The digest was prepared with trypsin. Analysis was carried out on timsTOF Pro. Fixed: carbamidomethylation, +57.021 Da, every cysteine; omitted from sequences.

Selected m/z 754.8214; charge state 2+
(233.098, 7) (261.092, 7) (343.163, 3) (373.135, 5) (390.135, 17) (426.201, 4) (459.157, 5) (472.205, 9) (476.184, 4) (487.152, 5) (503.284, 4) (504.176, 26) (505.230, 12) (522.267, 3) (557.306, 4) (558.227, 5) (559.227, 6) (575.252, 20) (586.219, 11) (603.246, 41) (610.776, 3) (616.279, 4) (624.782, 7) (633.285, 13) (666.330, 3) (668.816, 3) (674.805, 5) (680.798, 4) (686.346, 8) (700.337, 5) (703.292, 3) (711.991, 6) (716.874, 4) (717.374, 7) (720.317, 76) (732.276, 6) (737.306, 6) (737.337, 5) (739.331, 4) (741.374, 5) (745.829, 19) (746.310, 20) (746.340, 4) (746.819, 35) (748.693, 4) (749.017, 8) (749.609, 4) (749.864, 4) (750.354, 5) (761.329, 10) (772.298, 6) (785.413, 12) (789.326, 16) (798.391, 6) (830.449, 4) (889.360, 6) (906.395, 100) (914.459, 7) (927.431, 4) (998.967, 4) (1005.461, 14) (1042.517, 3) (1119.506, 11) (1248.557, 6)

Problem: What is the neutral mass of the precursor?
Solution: Multiplying (m/z − 1.00728) by 2 gives a neutral mass of 1507.628 Da.

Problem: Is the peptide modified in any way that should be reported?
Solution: No modifications to list.

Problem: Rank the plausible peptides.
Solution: MEENVWSQNEDK
Match confidence: very strong
Other possibilities: -

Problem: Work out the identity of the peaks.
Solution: y_4 = 505.230, y_5 +Q = 633.285, y_6 +S = 720.317, y_7 +W = 906.395, y_8 +V = 1005.461, y_9 +N = 1119.506, y_10 +E = 1248.557, y_10++ = 624.782, b_2 +ME = 261.092, b_3 +E = 390.135, b_4 +N = 504.176, b_5 +V = 603.246, b_6 +W = 789.326, y_6-NH3 = 703.292, y_7-NH3 = 889.360, y_11-NH3++ = 680.798, b_4-NH3 = 487.152, b_5-NH3 = 586.219, b_6-NH3 = 772.298, a_2 = 233.098, a_4 = 476.184, a_5 = 575.252, a_6 = 761.329, parent-H2O++ = 745.829, parent-NH3++ = 746.310, int(ENV) = 343.163, int(EEN) = 373.135, int(EENV) = 472.205

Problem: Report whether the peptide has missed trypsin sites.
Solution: No site was missed.

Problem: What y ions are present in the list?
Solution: y4, y5, y6, y7, y8, y9 and y10.

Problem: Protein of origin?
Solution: NADP-dependent oxidoreductase domain-containing protein (EDS130_LOCUS9659, A0A815E1P9, Adineta ricciae), residues 147 to 158; the same sequence is also encoded elsewhere (other genes: 1).

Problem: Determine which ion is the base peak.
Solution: That peak, m/z 906.395, is y_7: the last 7 residues (WSQNEDK), charge 1+.